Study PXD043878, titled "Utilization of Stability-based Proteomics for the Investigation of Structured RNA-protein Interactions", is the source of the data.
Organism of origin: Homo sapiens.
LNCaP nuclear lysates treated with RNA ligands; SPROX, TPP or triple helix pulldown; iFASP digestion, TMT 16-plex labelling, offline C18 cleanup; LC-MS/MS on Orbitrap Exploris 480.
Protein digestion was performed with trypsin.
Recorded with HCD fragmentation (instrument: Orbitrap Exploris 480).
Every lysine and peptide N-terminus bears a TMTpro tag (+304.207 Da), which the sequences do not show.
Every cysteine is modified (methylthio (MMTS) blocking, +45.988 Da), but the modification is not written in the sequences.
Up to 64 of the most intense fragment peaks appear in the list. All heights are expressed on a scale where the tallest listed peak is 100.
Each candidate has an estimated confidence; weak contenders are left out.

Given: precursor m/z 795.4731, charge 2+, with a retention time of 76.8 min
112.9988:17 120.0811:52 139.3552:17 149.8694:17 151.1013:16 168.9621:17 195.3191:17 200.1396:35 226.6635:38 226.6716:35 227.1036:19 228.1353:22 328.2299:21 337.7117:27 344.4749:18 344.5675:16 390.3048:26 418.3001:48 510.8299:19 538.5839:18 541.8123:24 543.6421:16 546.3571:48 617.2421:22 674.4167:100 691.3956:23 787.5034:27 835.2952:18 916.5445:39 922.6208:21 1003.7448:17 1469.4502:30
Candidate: IQQIETTLNIL
ID confidence: strong
PTMs: only the fixed ones
Theoretical neutral mass: 1588.9361 Da
Source protein: WASH complex subunit 3 (WASHC3, Q9Y3C0)
Position in protein: 59-69
Precursor neutral mass: 1588.932 Da
Peptide ends: one end was not made by the enzyme
Stretches of unproven order: T6-L11
Ions assigned:
ion	m/z
b1+	418.30
b2+	546.36
b3+	674.42
b4+	787.50
b5+	916.54
a1+	390.30